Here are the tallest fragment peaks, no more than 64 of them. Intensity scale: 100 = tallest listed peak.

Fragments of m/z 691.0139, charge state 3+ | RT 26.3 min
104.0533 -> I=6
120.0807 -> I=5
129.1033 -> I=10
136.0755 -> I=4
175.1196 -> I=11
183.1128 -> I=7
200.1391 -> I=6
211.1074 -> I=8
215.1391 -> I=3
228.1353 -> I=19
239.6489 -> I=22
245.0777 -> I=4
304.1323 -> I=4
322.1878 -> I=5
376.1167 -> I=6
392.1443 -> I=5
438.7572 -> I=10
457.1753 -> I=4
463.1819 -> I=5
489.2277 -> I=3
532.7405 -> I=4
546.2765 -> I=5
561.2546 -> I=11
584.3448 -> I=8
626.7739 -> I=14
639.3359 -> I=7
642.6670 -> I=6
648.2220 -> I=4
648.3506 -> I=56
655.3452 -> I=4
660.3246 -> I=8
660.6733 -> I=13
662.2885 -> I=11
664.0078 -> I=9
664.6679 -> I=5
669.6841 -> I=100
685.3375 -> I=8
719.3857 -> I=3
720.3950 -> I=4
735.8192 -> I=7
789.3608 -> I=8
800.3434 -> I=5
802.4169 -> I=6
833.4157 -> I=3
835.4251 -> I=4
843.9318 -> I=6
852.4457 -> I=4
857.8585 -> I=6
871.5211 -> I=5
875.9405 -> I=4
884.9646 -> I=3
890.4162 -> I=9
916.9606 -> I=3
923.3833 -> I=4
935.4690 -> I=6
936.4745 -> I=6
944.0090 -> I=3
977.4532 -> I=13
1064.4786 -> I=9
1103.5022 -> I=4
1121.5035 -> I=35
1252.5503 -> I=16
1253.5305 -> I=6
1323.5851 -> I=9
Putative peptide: M[+15.9949]GVM[+15.9949]FNRTPEGLLDFRR (90%)
Formula: C89H143N27O26S2; Theoretical neutral mass: 2070.0139 Da; Intensity explained: 34%; Bonds covered: 5 of 16; Protein's organism: Acididesulfobacillus acetoxydans; Residues the ladder does not order: M1-V3, M4-E10, L12-D14, F15-R16
Peak labels: 175.1196 y(1), 239.6489 y(3)^2, 438.7572 y(7)^2, 304.1323 b(3), 1252.5503 b(11), 626.7739 b(11)^2, 802.4169 y(13)-NH3^2, 875.9405 y(14)-NH3^2, 669.6841 precursor-CH4SO^3, 685.3375 precursor-NH3^3, 104.0533 immonium M, 120.0807 immonium F
Probably co-isolated: LNMDEFAMGSSTENSHFR, 3+, precursor 691.64. Ions: 228.1353 b(2), 322.1878 y(2), 546.2765 y(4), 660.3246 y(5), 789.3608 y(6), 890.4162 y(7), 977.4532 y(8), 1064.4786 y(9), 1121.5035 y(10), 1323.5851 y(12)

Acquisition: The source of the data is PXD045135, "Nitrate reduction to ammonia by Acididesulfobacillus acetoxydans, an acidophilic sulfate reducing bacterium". In terms of species, the sample is from Acididesulfobacillus acetoxydans. The sample: strain: DSM 29876; material: cells; medium: anoxic basal medium with glycerol and yeast extract; time: mid-exponential phase; treatment: nitrate as electron acceptor (20 mM nitrate). Protease used: trypsin. Fragmentation was carried out by HCD, with Orbitrap Exploris 480 as the instrument.